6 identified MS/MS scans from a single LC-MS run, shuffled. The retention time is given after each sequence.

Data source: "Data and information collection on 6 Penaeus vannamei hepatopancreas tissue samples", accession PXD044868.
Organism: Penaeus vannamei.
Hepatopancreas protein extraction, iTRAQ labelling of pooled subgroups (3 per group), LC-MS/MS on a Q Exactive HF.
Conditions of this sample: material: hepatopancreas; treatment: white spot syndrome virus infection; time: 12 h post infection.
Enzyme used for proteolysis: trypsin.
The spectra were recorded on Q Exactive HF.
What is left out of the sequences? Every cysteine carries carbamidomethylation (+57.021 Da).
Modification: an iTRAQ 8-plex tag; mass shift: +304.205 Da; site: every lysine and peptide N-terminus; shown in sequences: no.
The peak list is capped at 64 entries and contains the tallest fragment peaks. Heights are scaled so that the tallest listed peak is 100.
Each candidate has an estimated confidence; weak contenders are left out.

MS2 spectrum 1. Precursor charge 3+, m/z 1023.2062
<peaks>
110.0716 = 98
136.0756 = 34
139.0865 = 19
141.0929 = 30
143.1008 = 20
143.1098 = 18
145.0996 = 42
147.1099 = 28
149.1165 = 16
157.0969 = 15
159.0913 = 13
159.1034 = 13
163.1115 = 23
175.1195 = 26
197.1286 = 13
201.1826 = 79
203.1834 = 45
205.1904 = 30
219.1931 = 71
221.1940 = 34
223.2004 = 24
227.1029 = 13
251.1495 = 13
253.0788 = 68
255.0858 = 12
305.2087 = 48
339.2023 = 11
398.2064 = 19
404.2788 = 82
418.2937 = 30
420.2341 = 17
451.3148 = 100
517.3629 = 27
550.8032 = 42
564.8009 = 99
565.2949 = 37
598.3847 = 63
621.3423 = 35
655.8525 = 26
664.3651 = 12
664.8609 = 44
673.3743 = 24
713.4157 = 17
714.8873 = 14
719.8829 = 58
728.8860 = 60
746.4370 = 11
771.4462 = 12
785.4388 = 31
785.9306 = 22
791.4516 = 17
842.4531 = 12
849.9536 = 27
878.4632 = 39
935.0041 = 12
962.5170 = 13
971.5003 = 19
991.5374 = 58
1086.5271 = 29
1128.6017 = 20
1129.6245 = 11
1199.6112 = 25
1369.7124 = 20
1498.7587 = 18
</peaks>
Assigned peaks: {"y1 +K": 451.3148, "y2 +F": 598.3847, "y3 +D": 713.4157, "y4 +E": 842.4531, "y5 +E": 971.5003, "y6 +D": 1086.5271, "y7 +L": 1199.6112, "y9 +GL": 1369.7124, "y10 +E": 1498.7587, "b1 +V": 404.2788, "b2 +L": 517.3629, "b7": 991.5374, "b8 +H": 1128.6017, "b8^2": 564.8009, "b9^2 +L": 621.3423, "b10^2 +S": 664.8609, "b11^2 +Q": 728.8860, "b12^2 +I": 785.4388, "b13^2 +E": 849.9536, "b14^2 +G": 878.4632, "b15^2 +L": 935.0041, "b10-18^2": 655.8525, "b11-18^2": 719.8829, "int. HL": 251.1495, "imm. H": 110.0716}
Proposed sequence: VLSANSDHLSQIEGLLDEEDFK (confidence 0.99)
Elution time: 53.7 minutes

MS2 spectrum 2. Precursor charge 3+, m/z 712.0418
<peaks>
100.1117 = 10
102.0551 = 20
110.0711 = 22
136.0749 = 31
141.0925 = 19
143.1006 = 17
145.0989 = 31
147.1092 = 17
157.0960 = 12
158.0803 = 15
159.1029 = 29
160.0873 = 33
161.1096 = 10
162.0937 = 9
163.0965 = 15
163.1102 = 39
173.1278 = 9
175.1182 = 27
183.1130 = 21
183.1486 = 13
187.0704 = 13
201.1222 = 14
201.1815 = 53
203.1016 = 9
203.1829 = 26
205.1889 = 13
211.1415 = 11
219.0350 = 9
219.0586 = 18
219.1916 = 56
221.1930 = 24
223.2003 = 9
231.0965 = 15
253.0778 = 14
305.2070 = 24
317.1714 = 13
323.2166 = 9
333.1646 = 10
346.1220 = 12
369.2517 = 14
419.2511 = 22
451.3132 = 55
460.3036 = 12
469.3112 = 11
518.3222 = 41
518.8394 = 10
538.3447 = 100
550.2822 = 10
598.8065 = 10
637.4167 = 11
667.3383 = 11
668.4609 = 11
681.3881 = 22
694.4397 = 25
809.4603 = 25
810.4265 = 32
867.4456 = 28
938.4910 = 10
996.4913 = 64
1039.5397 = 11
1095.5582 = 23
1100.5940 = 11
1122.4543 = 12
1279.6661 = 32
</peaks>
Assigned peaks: {"y1 +K": 451.3132, "y2 +S": 538.3447, "y3 +V": 637.4167, "y4 +G": 694.4397, "y5 +D": 809.4603, "y6 +E": 938.4910, "y7 +T": 1039.5397, "b1 +N": 419.2511, "b2 +V": 518.3222, "b3 +Y": 681.3881, "b4 +E": 810.4265, "b5 +G": 867.4456, "b6 +E": 996.4913, "b7 +V": 1095.5582, "int. TED": 346.1220, "imm. E": 102.0551, "imm. Y": 136.0749}
Proposed sequence: NVYEGEVTEDGVSK (confidence 0.99)
Elution time: 31.4 minutes

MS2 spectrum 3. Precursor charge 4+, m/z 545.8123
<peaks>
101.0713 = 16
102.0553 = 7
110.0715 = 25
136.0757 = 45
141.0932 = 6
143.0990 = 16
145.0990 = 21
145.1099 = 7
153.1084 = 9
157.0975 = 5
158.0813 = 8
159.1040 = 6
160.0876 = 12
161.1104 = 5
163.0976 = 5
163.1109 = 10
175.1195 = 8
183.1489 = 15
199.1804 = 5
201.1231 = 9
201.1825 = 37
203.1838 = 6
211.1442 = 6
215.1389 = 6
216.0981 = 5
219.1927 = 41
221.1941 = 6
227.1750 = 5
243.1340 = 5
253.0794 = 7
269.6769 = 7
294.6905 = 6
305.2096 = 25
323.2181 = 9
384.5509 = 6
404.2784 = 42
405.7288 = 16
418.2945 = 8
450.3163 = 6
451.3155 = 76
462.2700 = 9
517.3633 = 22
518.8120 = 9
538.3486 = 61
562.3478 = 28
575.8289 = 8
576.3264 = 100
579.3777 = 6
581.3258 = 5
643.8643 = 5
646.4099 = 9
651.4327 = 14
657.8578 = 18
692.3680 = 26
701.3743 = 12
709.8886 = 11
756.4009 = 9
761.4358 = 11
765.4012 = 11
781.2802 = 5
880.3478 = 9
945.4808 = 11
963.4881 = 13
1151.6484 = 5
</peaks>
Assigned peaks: {"y1 +K": 451.3155, "y2 +S": 538.3486, "y2^2": 269.6769, "y3 +L": 651.4327, "b4^2": 405.7288, "b5^2 +L": 462.2700, "b6^2 +L": 518.8120, "b7 +D": 1151.6484, "b7^2": 576.3264, "b7^3": 384.5509, "b8^2 +Y": 657.8578, "b9^2 +S": 701.3743, "b10^2 +Q": 765.4012, "b9-18^2": 692.3680, "b10-18^2": 756.4009, "int. LL-28": 199.1804, "int. LS": 201.1231, "int. SQ": 216.0981, "int. LL": 227.1750, "imm. Q": 101.0713, "imm. H": 110.0715, "imm. Y": 136.0757, "intact tag": 305.2096}
Proposed sequence: HRPDLLDYSQLSK (confidence 0.99)
Elution time: 35.8 minutes

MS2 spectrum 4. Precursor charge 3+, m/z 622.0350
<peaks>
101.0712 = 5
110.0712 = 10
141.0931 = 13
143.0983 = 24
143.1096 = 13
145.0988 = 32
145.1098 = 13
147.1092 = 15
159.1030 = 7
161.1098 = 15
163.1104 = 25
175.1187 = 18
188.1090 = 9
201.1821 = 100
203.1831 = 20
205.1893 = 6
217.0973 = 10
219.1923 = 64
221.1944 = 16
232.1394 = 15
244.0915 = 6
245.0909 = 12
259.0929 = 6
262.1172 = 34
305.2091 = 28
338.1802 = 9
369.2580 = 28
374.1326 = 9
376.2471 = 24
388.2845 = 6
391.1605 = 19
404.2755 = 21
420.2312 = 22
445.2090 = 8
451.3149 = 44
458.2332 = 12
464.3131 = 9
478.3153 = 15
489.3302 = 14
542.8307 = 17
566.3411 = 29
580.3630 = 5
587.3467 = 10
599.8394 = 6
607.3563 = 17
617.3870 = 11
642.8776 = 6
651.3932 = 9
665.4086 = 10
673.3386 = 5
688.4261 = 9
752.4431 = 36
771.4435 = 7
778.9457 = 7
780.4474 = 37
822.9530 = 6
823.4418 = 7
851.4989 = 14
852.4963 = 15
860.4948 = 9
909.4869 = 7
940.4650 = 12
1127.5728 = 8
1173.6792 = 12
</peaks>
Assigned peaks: {"y1 +K": 451.3149, "y2 +E": 580.3630, "y3 +A": 651.3932, "y4 +E": 780.4474, "y5 +E": 909.4869, "y7 +AF": 1127.5728, "b1^2 +K": 369.2580, "b3^2 +AF": 478.3153, "b4^2 +E": 542.8307, "b5^2 +E": 607.3563, "b6^2 +A": 642.8776}
Proposed sequence: KAFEEAEK (confidence 0.99)
Elution time: 26.5 minutes

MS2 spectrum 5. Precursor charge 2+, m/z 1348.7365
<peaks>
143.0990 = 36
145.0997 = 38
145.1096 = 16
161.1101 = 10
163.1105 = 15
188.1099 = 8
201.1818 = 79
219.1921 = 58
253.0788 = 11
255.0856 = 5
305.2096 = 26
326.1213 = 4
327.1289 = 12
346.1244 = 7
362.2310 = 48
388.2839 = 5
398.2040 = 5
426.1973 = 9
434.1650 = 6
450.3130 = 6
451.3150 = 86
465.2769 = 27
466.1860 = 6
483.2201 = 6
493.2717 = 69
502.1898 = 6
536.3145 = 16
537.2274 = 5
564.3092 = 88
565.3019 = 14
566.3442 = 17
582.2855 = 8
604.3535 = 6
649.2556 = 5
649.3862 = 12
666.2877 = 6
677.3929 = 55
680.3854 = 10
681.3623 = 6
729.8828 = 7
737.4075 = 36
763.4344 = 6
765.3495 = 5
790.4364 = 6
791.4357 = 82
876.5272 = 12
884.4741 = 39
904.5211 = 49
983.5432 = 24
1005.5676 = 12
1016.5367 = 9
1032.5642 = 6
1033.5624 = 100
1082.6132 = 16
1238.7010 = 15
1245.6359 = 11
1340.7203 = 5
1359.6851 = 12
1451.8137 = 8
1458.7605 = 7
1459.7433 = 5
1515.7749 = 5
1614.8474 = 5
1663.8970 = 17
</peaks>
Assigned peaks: {"y1 +K": 451.3150, "y2 +D": 566.3442, "y3 +N": 680.3854, "y4 +G": 737.4075, "y5 +F": 884.4741, "y6 +V": 983.5432, "y7 +V": 1082.6132, "y9 +GV": 1238.7010, "y11 +NV": 1451.8137, "y13 +PD": 1663.8970, "b1 +G": 362.2310, "b2 +M": 493.2717, "b3 +A": 564.3092, "b4 +L": 677.3929, "b5 +N": 791.4357, "b6 +L": 904.5211, "b7 +E": 1033.5624, "b9 +PD": 1245.6359, "b10 +N": 1359.6851, "b11 +V": 1458.7605, "b12 +G": 1515.7749, "b13 +V": 1614.8474, "b7-17": 1016.5367, "a2": 465.2769, "a3": 536.3145, "a6": 876.5272, "a7": 1005.5676, "int. PDN": 327.1289, "int. PDNV": 426.1973, "int. FGND": 434.1650, "int. PDNVG": 483.2201, "int. PDNVGV": 582.2855, "intact tag": 305.2096}
Proposed sequence: GMALNLEPDNVGVVVFGNDK (confidence 0.99)
Elution time: 53.2 minutes

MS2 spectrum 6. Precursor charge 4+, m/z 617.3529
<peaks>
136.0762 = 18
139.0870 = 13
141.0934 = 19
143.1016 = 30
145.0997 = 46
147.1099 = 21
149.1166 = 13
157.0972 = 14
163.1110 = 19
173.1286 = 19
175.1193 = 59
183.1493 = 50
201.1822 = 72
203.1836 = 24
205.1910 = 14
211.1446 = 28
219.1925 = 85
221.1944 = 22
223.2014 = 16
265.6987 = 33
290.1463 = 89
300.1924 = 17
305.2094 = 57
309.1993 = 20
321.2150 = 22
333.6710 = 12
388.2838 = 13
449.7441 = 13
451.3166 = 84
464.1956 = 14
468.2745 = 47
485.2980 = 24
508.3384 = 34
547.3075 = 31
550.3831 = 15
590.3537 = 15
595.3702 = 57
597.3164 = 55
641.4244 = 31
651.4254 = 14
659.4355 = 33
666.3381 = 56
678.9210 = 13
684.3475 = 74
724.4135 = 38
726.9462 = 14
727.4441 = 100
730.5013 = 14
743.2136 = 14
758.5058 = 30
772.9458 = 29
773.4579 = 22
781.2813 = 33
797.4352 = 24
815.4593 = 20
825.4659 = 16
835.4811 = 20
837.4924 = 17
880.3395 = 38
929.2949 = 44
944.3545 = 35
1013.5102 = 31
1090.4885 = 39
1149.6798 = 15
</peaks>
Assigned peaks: {"y1 +K": 451.3166, "y2 +G": 508.3384, "y3 +S": 595.3702, "y4 +E": 724.4135, "y5 +I": 837.4924, "y7^2 +SK": 678.9210, "y8^2 +P": 727.4441, "y8^3": 485.2980, "y10^2 +TD": 835.4811, "b1 +Y": 468.2745, "b2 +E": 597.3164, "b3 +S": 684.3475, "b4 +L": 797.4352, "b6 +TD": 1013.5102, "b3-18": 666.3381, "imm. Y": 136.0762, "intact tag": 305.2094}
Proposed sequence: YESLTDPSKIESGK (confidence 0.99)
Elution time: 35.2 minutes